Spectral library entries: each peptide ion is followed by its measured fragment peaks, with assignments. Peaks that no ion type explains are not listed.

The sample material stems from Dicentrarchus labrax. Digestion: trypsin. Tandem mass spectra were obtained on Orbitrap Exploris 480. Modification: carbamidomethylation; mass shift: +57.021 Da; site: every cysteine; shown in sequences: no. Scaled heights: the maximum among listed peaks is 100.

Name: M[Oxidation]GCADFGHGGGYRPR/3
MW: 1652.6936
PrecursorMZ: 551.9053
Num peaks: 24
120.081 45 imm F
133.043 30 imm C(cam)
136.076 47 imm Y
141.065 16 b2-CH4SO
175.119 65 y1
177.069 23 a2
205.065 22 b2
272.173 31 y2
301.097 21 b3-CH4SO
365.094 18 b3
381.703 18 y7^2
441.719 19 y8-NH3^2
450.234 67 y8^2
478.745 67 y9^2
530.571 48 precursor-CH4SO^3
543.769 50 y10-NH3^2
609.793 86 y11^2
645.311 100 y12^2
716.814 17 y13-NH3^2
725.323 51 y13^2
745.370 36 y7-NH3
753.834 46 y14^2
754.340 46 y14^2 isotope
762.403 40 y7
Probability: 99%